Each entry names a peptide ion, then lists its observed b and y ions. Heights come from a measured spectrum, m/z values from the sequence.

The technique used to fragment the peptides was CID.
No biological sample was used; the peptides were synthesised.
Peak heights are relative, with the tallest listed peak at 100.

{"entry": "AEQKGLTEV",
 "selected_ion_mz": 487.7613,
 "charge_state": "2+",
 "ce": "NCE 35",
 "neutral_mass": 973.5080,
 "data": [[201.087,27,"b2"],[229.124,25,"b4(2+)"],[247.129,11,"y2"],[323.692,1,"y6(2+)"],[329.146,10,"b3"],[348.177,28,"y3"],[364.701,3,"b7(2+)"],[387.721,21,"y7(2+)"],[429.222,100,"b8(2+)"],[452.243,5,"y8(2+)"],[457.241,13,"b4"],[461.261,2,"y4"],[514.262,2,"b5"],[518.282,8,"y5"],[627.346,45,"b6"],[646.377,20,"y6"],[728.394,43,"b7"],[774.436,56,"y7"],[857.436,39,"b8"],[903.478,1,"y8"]]}

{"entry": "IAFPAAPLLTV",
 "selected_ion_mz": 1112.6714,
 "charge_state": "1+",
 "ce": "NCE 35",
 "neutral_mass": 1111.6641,
 "data": [[429.250,2,"b4"],[445.302,2,"y4"],[500.287,3,"b5"],[542.355,64,"y5"],[571.324,30,"b6"],[613.392,19,"y6"],[668.377,12,"b7"],[684.429,5,"y7"],[781.461,93,"b8"],[781.482,93,"y8"],[894.545,100,"b9"],[928.550,67,"y9"],[995.592,94,"b10"],[999.587,17,"y10"]]}

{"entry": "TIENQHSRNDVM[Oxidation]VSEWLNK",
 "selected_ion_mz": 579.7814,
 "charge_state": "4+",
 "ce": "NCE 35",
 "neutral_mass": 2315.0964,
 "data": [[215.139,28,"b2"],[261.156,8,"y2"],[280.663,3,"y4(2+)"],[344.182,2,"b3"],[345.184,1,"y5(2+)"],[362.175,2,"b6(2+)"],[374.240,9,"y3"],[388.701,9,"y6(2+)"],[399.187,8,"b10(3+)"],[432.209,11,"b11(3+)"],[438.235,11,"y7(2+)"],[458.225,2,"b4"],[481.221,93,"b12(3+)"],[483.741,2,"b8(2+)"],[502.917,6,"y12(3+)"],[511.752,27,"y8(2+)"],[514.244,25,"b13(3+)"],[531.928,5,"y13(3+)"],[540.763,7,"b9(2+)"],[543.255,67,"b14(3+)"],[560.319,40,"y4"],[561.287,35,"y9(2+)"],[577.614,1,"y14(3+)"],[586.269,2,"b15(3+)"],[586.283,2,"b5"],[598.276,10,"b10(2+)"],[620.300,2,"y15(3+)"],[647.810,54,"b11(2+)"],[648.295,54,"b16(3+)"],[685.990,3,"b17(3+)"],[689.362,61,"y5"],[721.328,100,"b12(2+)"],[723.342,3,"b6"],[739.024,43,"y18(3+)"],[753.872,16,"y12(2+)"],[770.862,47,"b13(2+)"],[776.394,48,"y6"],[797.388,8,"y13(2+)"],[810.374,1,"b7"],[814.378,5,"b14(2+)"],[865.918,4,"y14(2+)"],[875.462,20,"y7"],[878.900,24,"b15(2+)"],[929.947,1,"y15(2+)"],[966.475,1,"b8"],[971.939,16,"b16(2+)"],[1022.498,4,"y8"],[1028.481,2,"b17(2+)"],[1080.518,1,"b9"],[1121.566,1,"y9"],[1195.545,1,"b10"],[1294.613,1,"b11"]]}

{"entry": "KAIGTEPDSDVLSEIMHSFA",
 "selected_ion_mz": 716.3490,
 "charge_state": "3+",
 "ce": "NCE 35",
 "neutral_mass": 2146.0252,
 "data": [[200.139,1,"b2"],[231.111,1,"y4(2+)"],[236.150,1,"b5(2+)"],[237.123,1,"y2"],[313.223,1,"b3"],[324.155,1,"y3"],[349.198,1,"b7(2+)"],[353.173,1,"y6(2+)"],[370.245,1,"b4"],[450.227,1,"b9(2+)"],[461.210,9,"y8(2+)"],[461.214,9,"y4"],[471.293,2,"b5"],[507.741,2,"b10(2+)"],[517.752,2,"y9(2+)"],[557.275,11,"b11(2+)"],[567.287,1,"y10(2+)"],[592.255,9,"y5"],[600.335,5,"b6"],[613.817,23,"b12(2+)"],[657.333,14,"b13(2+)"],[668.316,12,"y12(2+)"],[697.388,3,"b7"],[705.339,9,"y6"],[721.854,8,"b14(2+)"],[725.830,1,"y13(2+)"],[774.356,1,"y14(2+)"],[778.396,27,"b15(2+)"],[812.415,1,"b8"],[834.381,9,"y7"],[838.877,1,"y15(2+)"],[843.916,38,"b16(2+)"],[899.447,1,"b9"],[912.446,33,"b17(2+)"],[921.413,11,"y8"],[955.962,100,"b18(2+)"],[974.454,1,"y18(2+)"],[1009.972,2,"y19(2+)"],[1014.474,3,"b10"],[1029.496,70,"b19(2+)"],[1034.498,3,"y9"],[1113.542,6,"b11"],[1133.566,1,"y10"],[1226.626,1,"b12"],[1248.593,1,"y11"],[1313.658,1,"b13"],[1335.625,1,"y12"],[1442.701,1,"b14"],[1547.705,1,"y14"],[1555.785,1,"b15"]]}

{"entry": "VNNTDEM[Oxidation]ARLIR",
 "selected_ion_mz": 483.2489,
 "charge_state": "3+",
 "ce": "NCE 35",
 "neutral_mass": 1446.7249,
 "data": [[175.119,1,"y1"],[201.147,1,"y3(2+)"],[214.119,20,"b2"],[279.198,1,"y4(2+)"],[288.203,1,"y2"],[314.716,1,"y5(2+)"],[328.162,3,"b3"],[388.234,3,"y6(2+)"],[401.287,1,"y3"],[429.209,3,"b4"],[452.755,18,"y7(2+)"],[510.269,30,"y8(2+)"],[524.230,1,"b9(2+)"],[544.236,2,"b5"],[557.388,1,"y4"],[560.793,26,"y9(2+)"],[617.814,100,"y10(2+)"],[673.279,1,"b6"],[674.836,65,"y11(2+)"],[775.461,1,"y6"],[820.314,1,"b7"],[1019.530,1,"y8"]]}

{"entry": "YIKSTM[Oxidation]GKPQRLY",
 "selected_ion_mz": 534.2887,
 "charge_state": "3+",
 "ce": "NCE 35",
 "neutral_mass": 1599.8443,
 "data": [[182.081,1,"y1"],[203.128,1,"b3(2+)"],[226.137,1,"y3(2+)"],[277.155,9,"b2"],[290.166,1,"y4(2+)"],[295.165,1,"y2"],[297.168,1,"b5(2+)"],[338.692,11,"y5(2+)"],[370.686,1,"b6(2+)"],[402.740,1,"y6(2+)"],[405.250,1,"b3"],[431.251,7,"y7(2+)"],[451.266,2,"y3"],[463.244,6,"b8(2+)"],[492.282,2,"b4"],[504.768,2,"y8(2+)"],[555.292,7,"y9(2+)"],[575.800,1,"b10(2+)"],[579.325,2,"y4"],[593.329,1,"b5"],[598.808,38,"y10(2+)"],[653.850,4,"b11(2+)"],[662.856,100,"y11(2+)"],[676.378,63,"y5"],[710.392,1,"b12(2+)"],[719.398,14,"y12(2+)"],[740.365,3,"b6"],[797.386,3,"b7"],[804.473,1,"y6"],[861.494,3,"y7"],[925.481,2,"b8"],[1008.530,1,"y8"],[1109.577,1,"y9"],[1196.609,1,"y10"]]}

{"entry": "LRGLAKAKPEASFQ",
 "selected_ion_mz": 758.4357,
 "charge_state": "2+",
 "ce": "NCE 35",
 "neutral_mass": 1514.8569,
 "data": [[270.192,2,"b2"],[294.145,4,"y2"],[327.214,1,"b3"],[355.737,1,"b7(2+)"],[381.177,1,"y3"],[419.785,1,"b8(2+)"],[439.224,1,"y8(2+)"],[440.298,2,"b4"],[452.214,4,"y4"],[468.311,1,"b9(2+)"],[503.272,1,"y9(2+)"],[511.335,5,"b5"],[532.832,6,"b10(2+)"],[538.790,1,"y10(2+)"],[568.351,18,"b11(2+)"],[581.257,1,"y5"],[595.332,1,"y11(2+)"],[611.867,29,"b12(2+)"],[623.843,2,"y12(2+)"],[639.430,16,"b6"],[678.309,59,"y6"],[685.401,96,"b13(2+)"],[710.467,15,"b7"],[806.404,13,"y7"],[838.562,100,"b8"],[877.441,8,"y8"],[935.615,2,"b9"],[1005.536,4,"y9"],[1064.657,9,"b10"],[1076.573,2,"y10"],[1135.695,4,"b11"],[1189.658,1,"y11"],[1222.727,2,"b12"],[1246.679,6,"y12"],[1369.795,4,"b13"],[1402.780,1,"y13"]]}

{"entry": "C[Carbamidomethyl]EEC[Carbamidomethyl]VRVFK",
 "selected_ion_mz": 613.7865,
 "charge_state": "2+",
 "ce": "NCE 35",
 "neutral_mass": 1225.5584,
 "data": [[275.179,7,"y4(2+)"],[290.081,17,"b2"],[294.181,14,"y2"],[393.250,15,"y3"],[417.665,17,"b6(2+)"],[419.123,25,"b3"],[467.199,43,"b7(2+)"],[469.250,15,"y7(2+)"],[540.734,41,"b8(2+)"],[549.351,100,"y4"],[579.154,41,"b4"],[648.419,23,"y5"],[678.222,10,"b5"],[808.450,34,"y6"],[834.323,22,"b6"],[933.392,29,"b7"],[937.492,46,"y7"],[1066.535,2,"y8"],[1080.460,54,"b8"]]}

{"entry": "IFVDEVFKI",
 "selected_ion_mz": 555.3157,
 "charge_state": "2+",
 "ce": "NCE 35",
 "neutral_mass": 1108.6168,
 "data": [[260.197,8,"y2"],[261.160,38,"b2"],[318.192,1,"y5(2+)"],[360.228,6,"b3"],[407.265,8,"y3"],[425.239,2,"y7(2+)"],[475.255,4,"b4"],[489.768,11,"b8(2+)"],[498.774,4,"y8(2+)"],[506.334,5,"y4"],[604.298,5,"b5"],[635.376,5,"y5"],[703.366,10,"b6"],[750.403,26,"y6"],[849.472,100,"y7"],[850.435,54,"b7"],[978.529,14,"b8"],[996.540,10,"y8"]]}